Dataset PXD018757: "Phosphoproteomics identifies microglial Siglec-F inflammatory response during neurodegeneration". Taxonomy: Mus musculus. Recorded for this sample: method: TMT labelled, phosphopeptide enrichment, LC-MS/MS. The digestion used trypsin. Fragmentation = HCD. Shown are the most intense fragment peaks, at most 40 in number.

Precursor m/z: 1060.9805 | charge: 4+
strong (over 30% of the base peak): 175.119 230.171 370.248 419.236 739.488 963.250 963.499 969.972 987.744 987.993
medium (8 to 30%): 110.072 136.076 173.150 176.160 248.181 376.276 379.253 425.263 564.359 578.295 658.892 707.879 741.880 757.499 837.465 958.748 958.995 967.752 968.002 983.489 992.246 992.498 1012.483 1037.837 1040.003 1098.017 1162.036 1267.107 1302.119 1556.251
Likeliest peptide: [TMT6plex]-S[Phospho]K[TMT6plex]TPPS[Phospho]NLS[Phospho]PIEDAS[Phospho]PTEELRQAAEMEELHR, unlikely, 35%; [TMT6plex]-S[Phospho]K[TMT6plex]T[Phospho]PPSNLS[Phospho]PIEDAS[Phospho]PTEELRQAAEMEELHR, unlikely, 30%; [TMT6plex]-SK[TMT6plex]T[Phospho]PPS[Phospho]NLS[Phospho]PIEDAS[Phospho]PTEELRQAAEMEELHR, unlikely, 20%; [TMT6plex]-S[Phospho]K[TMT6plex]T[Phospho]PPS[Phospho]NLSPIEDAS[Phospho]PTEELRQAAEMEELHR, unlikely, 5%
Localization is not certain.
Protein's organism: Mus musculus | Observed mass: 4239.893 Da
Explained peaks (first sequence):
mz,ion
175.119,y1
425.263,y3
741.880,y12²⁺
969.972,y16²⁺
1040.003,y18-H3PO4²⁺
1162.036,y20-H3PO4²⁺
1267.107,y22-H3PO4²⁺
757.499,b3-H3PO4
837.465,b3-H2O
379.253,b3-H3PO4²⁺
419.236,b3-H2O²⁺
110.072,immonium H
230.171,cleaved tag